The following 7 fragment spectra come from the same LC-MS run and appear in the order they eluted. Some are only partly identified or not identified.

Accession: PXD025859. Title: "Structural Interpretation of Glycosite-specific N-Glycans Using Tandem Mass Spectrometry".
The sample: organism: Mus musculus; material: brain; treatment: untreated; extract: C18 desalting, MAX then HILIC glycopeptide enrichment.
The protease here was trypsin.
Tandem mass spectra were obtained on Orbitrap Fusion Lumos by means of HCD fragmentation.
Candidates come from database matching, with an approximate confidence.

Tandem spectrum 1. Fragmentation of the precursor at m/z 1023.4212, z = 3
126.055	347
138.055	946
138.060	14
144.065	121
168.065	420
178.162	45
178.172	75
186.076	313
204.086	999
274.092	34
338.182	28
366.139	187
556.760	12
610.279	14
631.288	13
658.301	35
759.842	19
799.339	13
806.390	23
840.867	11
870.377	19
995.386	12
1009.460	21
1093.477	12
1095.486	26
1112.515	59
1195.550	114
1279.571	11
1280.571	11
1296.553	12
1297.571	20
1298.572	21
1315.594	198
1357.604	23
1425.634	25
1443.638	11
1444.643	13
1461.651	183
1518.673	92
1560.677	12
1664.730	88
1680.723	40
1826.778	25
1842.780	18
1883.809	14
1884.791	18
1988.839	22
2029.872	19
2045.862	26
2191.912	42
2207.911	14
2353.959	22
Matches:
#1 KNASNMEYR carrying about 1956 Da of N-glycan of unsettled composition - high, 90%
Fragment ions:
- y2+, 338.182
- y6+, 799.339
- y7+, 870.377
- HexNAc fragment oxonium, 138.055
- HexNAc fragment oxonium, 144.065
- HexNAc-2H2O oxonium, 168.065
- HexNAc-H2O oxonium, 186.076
- HexNAc oxonium, 204.086
- HexHexNAc oxonium, 366.139
- Y0++, 556.760
- Y1++, 658.301
- Y2++, 759.842
- Y3++, 840.867
- Y0+, 1112.515
- Y1+, 1315.594
- Y1+Fuc+, 1461.651
- Y2+, 1518.673
- Y2+Fuc+, 1664.730
- Y3+, 1680.723
- Y4+, 1842.780

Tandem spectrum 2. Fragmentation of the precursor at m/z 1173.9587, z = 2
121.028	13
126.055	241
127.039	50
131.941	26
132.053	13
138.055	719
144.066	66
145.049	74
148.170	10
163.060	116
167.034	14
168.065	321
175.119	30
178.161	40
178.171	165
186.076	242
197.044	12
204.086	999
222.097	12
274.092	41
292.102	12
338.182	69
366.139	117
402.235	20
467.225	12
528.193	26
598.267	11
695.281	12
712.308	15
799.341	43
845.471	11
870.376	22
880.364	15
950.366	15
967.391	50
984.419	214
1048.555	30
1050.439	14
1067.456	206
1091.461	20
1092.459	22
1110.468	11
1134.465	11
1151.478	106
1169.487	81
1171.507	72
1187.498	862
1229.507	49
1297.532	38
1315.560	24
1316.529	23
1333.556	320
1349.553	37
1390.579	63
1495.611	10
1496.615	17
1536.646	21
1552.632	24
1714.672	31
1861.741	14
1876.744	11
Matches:
#1 NASNMEYR carrying about 1362 Da of N-glycan of unsettled composition - high, 90%
Fragment ions:
- y1+, 175.119
- y2+, 338.182
- y3+, 467.225
- y4+, 598.267
- y5+, 712.308
- y6+, 799.341
- y7+, 870.376
- y5-NH3+, 695.281
- HexNAc fragment oxonium, 138.055
- HexNAc fragment oxonium, 144.066
- HexNAc-2H2O oxonium, 168.065
- HexNAc-H2O oxonium, 186.076
- HexNAc oxonium, 204.086
- HexHexNAc oxonium, 366.139
- Hex2HexNAc oxonium, 528.193
- Y0+, 984.419
- Y1+, 1187.498
- Y1+Fuc+, 1333.556
- Y2+, 1390.579
- Y2+Fuc+, 1536.646
- Y3+, 1552.632
- Y4+, 1714.672
- Y5+, 1876.744

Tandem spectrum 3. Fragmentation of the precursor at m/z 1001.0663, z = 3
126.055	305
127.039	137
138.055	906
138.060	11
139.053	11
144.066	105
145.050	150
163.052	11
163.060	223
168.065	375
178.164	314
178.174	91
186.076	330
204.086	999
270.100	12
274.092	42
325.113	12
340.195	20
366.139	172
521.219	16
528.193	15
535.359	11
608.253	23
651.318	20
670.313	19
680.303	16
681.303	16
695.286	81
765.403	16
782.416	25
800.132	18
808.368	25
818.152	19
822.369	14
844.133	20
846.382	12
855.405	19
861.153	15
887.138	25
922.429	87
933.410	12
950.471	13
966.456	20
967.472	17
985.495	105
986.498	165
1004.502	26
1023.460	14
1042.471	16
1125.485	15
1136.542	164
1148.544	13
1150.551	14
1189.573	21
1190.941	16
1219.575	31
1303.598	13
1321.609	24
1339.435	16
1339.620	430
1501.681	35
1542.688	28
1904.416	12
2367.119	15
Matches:
#1 ITN[+1864.6342]ISSDDSGK - high, 90%
Fragment ions:
- y5+, 521.219
- y6+, 608.253
- y7+, 695.286
- y8+, 808.368
- y10+, 1023.460
- b8+, 846.382
- b9+, 933.410
- HexNAc fragment oxonium, 138.055
- HexNAc fragment oxonium, 144.066
- HexNAc-2H2O oxonium, 168.065
- HexNAc-H2O oxonium, 186.076
- HexNAc oxonium, 204.086
- HexHexNAc oxonium, 366.139
- Hex2HexNAc oxonium, 528.193
- Y1++, 670.313
- Y0+, 1136.542
- Y1+, 1339.620
- Y2+, 1542.688

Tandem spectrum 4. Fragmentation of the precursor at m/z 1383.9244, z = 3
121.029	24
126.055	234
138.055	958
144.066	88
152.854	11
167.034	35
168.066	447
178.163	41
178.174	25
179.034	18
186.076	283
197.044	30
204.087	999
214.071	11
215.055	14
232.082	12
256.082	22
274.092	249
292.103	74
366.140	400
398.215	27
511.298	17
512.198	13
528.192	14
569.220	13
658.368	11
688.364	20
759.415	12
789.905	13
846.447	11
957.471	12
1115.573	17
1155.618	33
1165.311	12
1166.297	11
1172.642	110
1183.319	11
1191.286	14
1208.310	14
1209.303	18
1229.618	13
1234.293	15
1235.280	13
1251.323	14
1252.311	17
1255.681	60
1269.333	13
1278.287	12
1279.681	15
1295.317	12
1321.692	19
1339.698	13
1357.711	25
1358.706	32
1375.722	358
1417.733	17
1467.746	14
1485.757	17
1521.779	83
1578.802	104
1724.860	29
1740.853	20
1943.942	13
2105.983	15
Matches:
#1 LVNSTFLHNK plus an N-glycan near 2977 Da; its composition is open - high, 90%
Fragment ions:
- y3+, 398.215
- y4+, 511.298
- y5+, 658.368
- y6+, 759.415
- y7+, 846.447
- HexNAc fragment oxonium, 138.055
- HexNAc fragment oxonium, 144.066
- HexNAc-2H2O oxonium, 168.066
- HexNAc-H2O oxonium, 186.076
- HexNAc oxonium, 204.087
- NeuAc-H2O oxonium, 274.092
- NeuAc oxonium, 292.103
- HexHexNAc oxonium, 366.140
- HexHexNAcFuc oxonium, 512.198
- Hex2HexNAc oxonium, 528.192
- Y1++, 688.364
- Y2++, 789.905
- Y0+, 1172.642
- Y1+, 1375.722
- Y1+Fuc+, 1521.779
- Y2+, 1578.802
- Y2+Fuc+, 1724.860
- Y3+, 1740.853

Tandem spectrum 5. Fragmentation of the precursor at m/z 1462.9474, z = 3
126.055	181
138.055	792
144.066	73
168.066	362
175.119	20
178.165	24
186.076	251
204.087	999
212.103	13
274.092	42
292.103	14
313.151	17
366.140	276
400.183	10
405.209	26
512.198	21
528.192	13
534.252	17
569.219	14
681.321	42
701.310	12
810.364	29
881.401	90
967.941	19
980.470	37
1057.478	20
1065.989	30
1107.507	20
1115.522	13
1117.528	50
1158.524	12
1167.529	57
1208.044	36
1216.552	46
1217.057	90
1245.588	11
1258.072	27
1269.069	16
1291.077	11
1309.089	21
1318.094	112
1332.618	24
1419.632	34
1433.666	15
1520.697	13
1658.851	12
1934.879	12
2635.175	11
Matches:
#1 SDVPNTSPNSTSQHVAEFETER, glycosylated (about 1955 Da of glycan, composition uncertain) - high, 90%
Fragment ions:
- y1+, 175.119
- y3+, 405.209
- y4+, 534.252
- y5+, 681.321
- y6+, 810.364
- y7+, 881.401
- y8+, 980.470
- y9+, 1117.528
- y10+, 1245.588
- y11+, 1332.618
- y12+, 1433.666
- y13+, 1520.697
- y19++, 1065.989
- y20++, 1115.522
- b7+, 701.310
- y19-NH3++, 1057.478
- HexNAc fragment oxonium, 138.055
- HexNAc fragment oxonium, 144.066
- HexNAc-2H2O oxonium, 168.066
- HexNAc-H2O oxonium, 186.076
- HexNAc oxonium, 204.087
- NeuAc-H2O oxonium, 274.092
- NeuAc oxonium, 292.103
- HexHexNAc oxonium, 366.140
- Hex2HexNAc oxonium, 528.192
- Y0++, 1216.552
- Y1++, 1318.094
- Y2++, 1419.632
- Y1+, 2635.175
- PN internal, 212.103
- PNT internal, 313.151
- PNTS internal, 400.183
- Y0++ M+1, 1217.057

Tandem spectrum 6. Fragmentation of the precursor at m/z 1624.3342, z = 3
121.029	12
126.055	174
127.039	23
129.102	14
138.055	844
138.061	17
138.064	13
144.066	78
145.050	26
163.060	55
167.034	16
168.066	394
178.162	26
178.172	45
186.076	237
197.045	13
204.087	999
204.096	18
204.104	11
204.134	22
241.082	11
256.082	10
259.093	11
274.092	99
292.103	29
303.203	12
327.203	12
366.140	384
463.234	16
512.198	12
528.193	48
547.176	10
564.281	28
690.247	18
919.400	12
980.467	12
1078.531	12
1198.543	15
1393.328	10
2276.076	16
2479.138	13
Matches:
#1 VINFYAGANQSMNVTC[+57.0215]VGK, carrying an N-glycan of composition HexNAc7Hex4Fuc1NeuAc2 (+2798.016 Da) at an undetermined site - high, 90%
Fragment ions:
- y2+, 204.134
- y3+, 303.203
- y4+, 463.234
- y5+, 564.281
- b3+, 327.203
- b10+, 1078.531
- y1-H2O+, 129.102
- HexNAc fragment oxonium, 138.055
- HexNAc fragment oxonium, 144.066
- HexNAc-2H2O oxonium, 168.066
- HexNAc-H2O oxonium, 186.076
- HexNAc oxonium, 204.087
- NeuAc-H2O oxonium, 274.092
- NeuAc oxonium, 292.103
- HexHexNAc oxonium, 366.140
- HexHexNAcFuc oxonium, 512.198
- Hex2HexNAc oxonium, 528.193
- Y1+, 2276.076
- Y2+, 2479.138

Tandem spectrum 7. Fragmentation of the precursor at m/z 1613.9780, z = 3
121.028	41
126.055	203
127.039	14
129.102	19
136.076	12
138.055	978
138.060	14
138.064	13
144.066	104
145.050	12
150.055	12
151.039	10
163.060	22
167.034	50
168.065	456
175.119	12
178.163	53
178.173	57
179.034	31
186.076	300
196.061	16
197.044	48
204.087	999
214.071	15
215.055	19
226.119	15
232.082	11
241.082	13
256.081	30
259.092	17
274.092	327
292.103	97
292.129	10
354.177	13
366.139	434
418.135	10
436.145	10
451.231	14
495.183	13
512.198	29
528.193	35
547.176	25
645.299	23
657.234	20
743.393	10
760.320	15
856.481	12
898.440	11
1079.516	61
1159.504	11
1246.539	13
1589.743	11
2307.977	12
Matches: unassigned